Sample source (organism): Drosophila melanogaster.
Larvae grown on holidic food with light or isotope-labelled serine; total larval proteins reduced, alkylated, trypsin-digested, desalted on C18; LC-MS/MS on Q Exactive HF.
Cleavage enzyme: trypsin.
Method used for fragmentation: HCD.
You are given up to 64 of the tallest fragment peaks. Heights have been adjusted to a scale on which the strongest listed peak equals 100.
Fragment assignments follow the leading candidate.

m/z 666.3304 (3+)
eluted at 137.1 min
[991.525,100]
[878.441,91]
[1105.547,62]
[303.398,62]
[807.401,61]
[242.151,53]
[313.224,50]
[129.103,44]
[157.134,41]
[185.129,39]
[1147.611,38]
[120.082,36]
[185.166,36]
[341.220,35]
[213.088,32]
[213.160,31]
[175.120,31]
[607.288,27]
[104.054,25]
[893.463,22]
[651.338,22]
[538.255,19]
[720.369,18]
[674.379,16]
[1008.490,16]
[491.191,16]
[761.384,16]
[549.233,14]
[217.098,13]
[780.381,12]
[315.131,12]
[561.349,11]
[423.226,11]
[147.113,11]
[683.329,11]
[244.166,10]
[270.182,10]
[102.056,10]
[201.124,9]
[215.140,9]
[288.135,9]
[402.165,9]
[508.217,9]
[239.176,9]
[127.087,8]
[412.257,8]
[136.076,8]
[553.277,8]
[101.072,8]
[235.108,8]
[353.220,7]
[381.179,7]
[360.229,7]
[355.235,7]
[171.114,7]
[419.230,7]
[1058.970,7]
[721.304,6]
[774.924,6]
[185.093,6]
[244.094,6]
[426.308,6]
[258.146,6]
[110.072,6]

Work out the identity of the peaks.
147.113	y(1)+
423.226	y(3)+
538.255	y(4)+
651.338	y(5)+
780.381	y(6)+
893.463	y(7)+
1008.490	y(8)+
1105.547	y(9)+
553.277	y(9)++
213.160	b(2)+
360.229	b(3)+
761.384	b(7)+
129.103	y(1)-H2O+
258.146	y(2)-H2O+
185.166	a(2)+
315.131	int(AQD)
402.165	int(SAQD)
683.329	int(PDLELD)
101.072	Q immonium
102.056	E immonium
104.054	M immonium
120.082	F immonium

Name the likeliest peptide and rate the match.
LVFSAQDMPDLELDFEK
Reliability: 99%

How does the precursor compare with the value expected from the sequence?
The error is +9.7 ppm relative to the theoretical m/z of 666.3239.

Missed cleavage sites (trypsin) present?
It has none.

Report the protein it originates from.
RH59033p (Marc, Q8SXE5), residues 124 to 140.

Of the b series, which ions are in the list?
b2, b3 and b7.